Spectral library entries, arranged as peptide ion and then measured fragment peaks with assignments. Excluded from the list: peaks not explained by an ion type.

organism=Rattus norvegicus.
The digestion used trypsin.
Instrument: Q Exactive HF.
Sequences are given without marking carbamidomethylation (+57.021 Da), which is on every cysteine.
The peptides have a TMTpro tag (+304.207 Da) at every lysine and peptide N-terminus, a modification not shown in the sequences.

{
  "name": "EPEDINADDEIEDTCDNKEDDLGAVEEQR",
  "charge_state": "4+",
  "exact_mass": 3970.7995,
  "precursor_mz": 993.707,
  "moz": [175.119, 186.087, 245.077, 303.178, 305.214, 342.129, 360.103, 416.141, 432.220, 434.257, 561.263, 660.350, 731.368, 757.370, 775.379, 788.389, 888.463, 901.476, 1002.506, 1016.498, 1073.543, 1131.527, 1188.575, 1260.571, 1286.574, 1303.594, 1415.618, 1432.640, 1692.869, 1806.915, 1921.941, 2081.973, 2165.006, 2183.020, 2280.026, 2298.047, 2409.076, 2427.089, 2540.172, 2651.205, 2669.217, 2784.247, 2881.264, 2899.269],
  "height": [9, 5, 6, 9, 7, 8, 6, 6, 7, 46, 14, 14, 7, 6, 100, 27, 55, 28, 26, 17, 26, 9, 14, 11, 5, 7, 5, 16, 9, 22, 14, 18, 4, 26, 8, 33, 20, 56, 22, 8, 7, 8, 4, 11],
  "annotation": ["y1", "int NA", "int ED", "y2", "cleaved tag", "int PED", "int DDE", "int NADD", "y3", "b1", "y4", "b3", "y6", "b4-18", "b4", "y7", "b5", "y8", "b6", "y9", "b7", "y10", "b8", "y11", "b9-17", "b9", "b10-17", "b10", "y12", "y13", "y14", "y15", "y16-18", "y16", "y17-18", "y17", "y18-18", "y18", "y19", "y20-18", "y20", "y21", "y22-18", "y22"]
}
Match confidence: confident

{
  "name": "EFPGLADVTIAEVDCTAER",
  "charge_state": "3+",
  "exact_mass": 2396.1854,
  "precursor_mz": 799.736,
  "moz": [175.119, 183.113, 201.087, 201.123, 300.155, 305.214, 434.257, 454.229, 476.246, 553.331, 581.325, 636.276, 678.377, 735.399, 751.303, 820.488, 848.483, 850.371, 919.520, 961.402, 979.414, 1034.547, 1050.451, 1133.615, 1163.534, 1216.653, 1234.663, 1264.583, 1478.678],
  "height": [16, 4, 4, 4, 4, 4, 18, 19, 4, 4, 53, 28, 4, 100, 25, 11, 53, 29, 34, 5, 40, 62, 78, 12, 25, 25, 21, 32, 4],
  "annotation": ["y1", "int VT-18", "int AE", "int VT", "int LAD", "cleaved tag", "b1", "int PGLAD", "y4", "a2", "b2", "y5", "b3", "b4", "y6", "a5", "b5", "y7", "b6", "y8-18", "y8", "b7", "y9", "b8", "y10", "b9-18", "b9", "y11", "y13"]
}
Match confidence: confident

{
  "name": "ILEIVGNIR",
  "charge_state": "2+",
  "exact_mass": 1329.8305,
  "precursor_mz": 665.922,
  "moz": [158.092, 175.119, 271.176, 288.203, 305.214, 356.215, 385.219, 390.303, 418.298, 442.240, 459.267, 531.382, 558.335, 660.425, 671.420, 773.509, 800.462, 872.577, 913.545, 929.598, 1015.647, 1043.640, 1330.837],
  "height": [2, 9, 2, 2, 5, 1, 2, 4, 9, 1, 2, 4, 2, 13, 10, 11, 5, 4, 15, 3, 1, 4, 100],
  "annotation": ["y1-17", "y1", "y2-17", "y2", "cleaved tag", "int LEI", "y3-17", "a1", "b1", "y4-17", "y4", "b2", "y5", "b3", "y6", "b4", "y7", "b5", "y8", "b6", "a7", "b7", "precursor"]
}
Match confidence: confident

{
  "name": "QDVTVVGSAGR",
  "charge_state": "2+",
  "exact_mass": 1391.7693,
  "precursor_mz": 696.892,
  "moz": [112.087, 158.092, 175.119, 215.114, 305.214, 405.277, 430.204, 433.273, 447.230, 546.299, 548.300, 645.367, 647.368, 687.886, 730.405, 746.415, 748.416, 829.475, 845.483, 847.484, 946.552, 960.510, 1392.775],
  "height": [1, 2, 5, 1, 3, 1, 1, 3, 3, 2, 7, 2, 3, 2, 2, 4, 5, 2, 20, 6, 3, 7, 100],
  "annotation": ["R-17 immonium", "y1-17", "y1", "y2-17", "cleaved tag", "a1", "y5-17", "b1", "y5", "y6", "b2", "y7", "b3", "precursor-18^2", "b4-18", "y8", "b4", "b5-18", "y9", "b5", "b6", "y10", "precursor"]
}
Match confidence: confident